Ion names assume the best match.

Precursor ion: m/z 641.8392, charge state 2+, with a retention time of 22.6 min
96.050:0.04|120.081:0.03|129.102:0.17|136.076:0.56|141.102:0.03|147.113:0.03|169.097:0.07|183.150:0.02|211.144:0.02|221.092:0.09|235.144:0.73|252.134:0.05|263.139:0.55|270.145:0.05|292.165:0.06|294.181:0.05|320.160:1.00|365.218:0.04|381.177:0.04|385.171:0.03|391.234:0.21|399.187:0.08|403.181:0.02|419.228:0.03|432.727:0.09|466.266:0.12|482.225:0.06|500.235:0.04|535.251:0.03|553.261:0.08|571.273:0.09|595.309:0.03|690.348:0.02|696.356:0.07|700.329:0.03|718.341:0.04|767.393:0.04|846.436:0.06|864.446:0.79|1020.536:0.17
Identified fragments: y1 = 147.11 | y2 = 294.18 | y3 = 365.22 | y4 = 466.27 | y5 = 595.31 | y6 = 696.36 | y7 = 767.39 | y8 = 864.45 | y8²⁺ = 432.73 | y10 = 1020.54 | b2 = 263.14 | b3 = 320.16 | b4 = 419.23 | y1-H2O = 129.10 | y8-H2O = 846.44 | a2 = 235.14 | a3 = 292.17 | a4 = 391.23 | int. PA-CO = 141.10 | int. PA = 169.10 | int. YG = 221.09 | int. PAT-H2O = 252.13 | int. PAT = 270.15 | int. PATE = 399.19 | int. ATET = 403.18 | int. PATET = 500.24 | int. PATETA = 571.27 | immonium F = 120.08 | immonium Y = 136.08
Putative peptide: VYGVPATETAFK
Probability correct: 99%
PTMs: none
Formula: C60H91N13O18
Explained intensity: 93%
Backbone bonds with an ion: 10 of 11
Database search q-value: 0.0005
Stretches of unproven order: V1-Y2

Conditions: Enzyme used for proteolysis: trypsin. Instrument used: Q Exactive. Fragmentation used: HCD.